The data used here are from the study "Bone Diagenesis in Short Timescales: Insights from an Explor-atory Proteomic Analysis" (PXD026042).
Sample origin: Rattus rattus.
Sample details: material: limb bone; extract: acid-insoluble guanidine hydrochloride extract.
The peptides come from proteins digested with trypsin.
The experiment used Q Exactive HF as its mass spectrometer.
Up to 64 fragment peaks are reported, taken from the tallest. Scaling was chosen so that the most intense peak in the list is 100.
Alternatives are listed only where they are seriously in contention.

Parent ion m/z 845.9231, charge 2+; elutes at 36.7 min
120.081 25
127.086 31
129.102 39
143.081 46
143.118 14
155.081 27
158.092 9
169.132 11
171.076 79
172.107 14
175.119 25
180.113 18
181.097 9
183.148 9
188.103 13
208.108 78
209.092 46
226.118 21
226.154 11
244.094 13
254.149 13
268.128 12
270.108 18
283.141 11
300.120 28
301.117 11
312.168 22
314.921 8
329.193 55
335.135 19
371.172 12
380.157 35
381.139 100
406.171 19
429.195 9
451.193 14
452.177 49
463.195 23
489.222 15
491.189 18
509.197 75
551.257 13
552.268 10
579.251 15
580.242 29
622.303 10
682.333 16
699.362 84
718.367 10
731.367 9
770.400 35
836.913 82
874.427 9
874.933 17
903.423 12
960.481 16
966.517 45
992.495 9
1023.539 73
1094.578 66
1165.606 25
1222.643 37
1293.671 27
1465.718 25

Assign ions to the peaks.
y_1 +R: 175.119
y_3 +PG: 329.193
y_4 +C(+57.02): 489.222
y_6 +PL: 699.362
y_7 +A: 770.400
y_9 +PV: 966.517
y_10 +G: 1023.539
y_11 +A: 1094.578
y_12 +A: 1165.606
y_13 +G: 1222.643
y_14 +A: 1293.671
y_16 +GD: 1465.718
b_2 +QP: 226.118
b_3 +G: 283.141
y_1-NH3: 158.092
y_3-NH3: 312.168
y_6-NH3: 682.333
b_2-H2O: 208.108
b_2-NH3: 209.092
b_4-H2O: 380.157
b_4-NH3: 381.139
b_5-H2O: 451.193
b_5-NH3: 452.177
b_6-NH3: 509.197
b_7-H2O: 579.251
b_7-NH3: 580.242
b_11-H2O: 903.423
p-H2O++: 836.913
int. PG-CO: 127.086
int. AA: 143.081
int. PG: 155.081
int. GDA: 244.094
int. GPV: 254.149
int. PGD: 270.108
int. PLC(+57.02): 371.172

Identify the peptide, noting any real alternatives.
  QPGDAGAAGPVAPLC(+57.02)PGR	very strong, 99%

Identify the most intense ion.
The peak at m/z 381.139 belongs to b_4-NH3, i.e. the first 4 residues (QPGD), charge 1+ after loss of ammonia.

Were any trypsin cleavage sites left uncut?
No.

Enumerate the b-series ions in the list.
b2 and b3.